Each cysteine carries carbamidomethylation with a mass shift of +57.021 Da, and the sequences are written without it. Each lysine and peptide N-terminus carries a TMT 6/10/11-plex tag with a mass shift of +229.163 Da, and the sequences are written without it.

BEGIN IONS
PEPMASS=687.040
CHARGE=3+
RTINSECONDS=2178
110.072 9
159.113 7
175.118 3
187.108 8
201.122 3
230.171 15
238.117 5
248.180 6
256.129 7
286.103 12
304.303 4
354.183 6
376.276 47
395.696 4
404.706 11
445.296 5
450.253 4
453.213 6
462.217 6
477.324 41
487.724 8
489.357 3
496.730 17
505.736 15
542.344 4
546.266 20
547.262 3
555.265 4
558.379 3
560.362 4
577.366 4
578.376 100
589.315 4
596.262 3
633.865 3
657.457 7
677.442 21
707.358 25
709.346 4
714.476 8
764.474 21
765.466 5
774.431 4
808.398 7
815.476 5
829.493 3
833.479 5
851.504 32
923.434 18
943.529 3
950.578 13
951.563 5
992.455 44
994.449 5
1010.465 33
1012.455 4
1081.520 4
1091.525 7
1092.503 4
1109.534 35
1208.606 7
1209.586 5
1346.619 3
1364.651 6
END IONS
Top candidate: GYQETDSVVSSVTTK 99%
Modified residues: only the fixed ones; Matched intensity: 67%; Backbone bonds with an ion: 12 of 14; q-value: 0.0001; Protein match: P2X purinoceptor 4 (P2rx4, P51577); Protein positions: 53-67; Neutral mass: 2058.098 Da; Residues whose order the peaks leave open: G1-Y2, Q3-E4
Labelled peaks: 159.11 (SV-CO internal), 187.11 (SV internal), 201.12 (VT internal), 230.17 (cleaved tag), 376.28 (y1), 450.25 (b2), 477.32 (y2), 560.36 (y3-H2O), 578.38 (y3), 677.44 (y4), 707.36 (b4), 764.47 (y5), 808.40 (b5), 851.50 (y6), 923.43 (b6), 950.58 (y7), 992.46 (b7-H2O), 1010.47 (b7), 1091.53 (b8-H2O), 1092.50 (b8-NH3), 1109.53 (b8), 1208.61 (b9), 1364.65 (b11-H2O)

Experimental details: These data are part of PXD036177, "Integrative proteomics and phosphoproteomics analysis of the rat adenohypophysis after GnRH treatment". Organism: Rattus norvegicus. Sample details: material: adenohypophysis; multiplexed conditions: negative control and GnRH (gonadorelin) treated. Proteins were proteolysed with trypsin. Data were collected with HCD fragmentation on Q Exactive HF.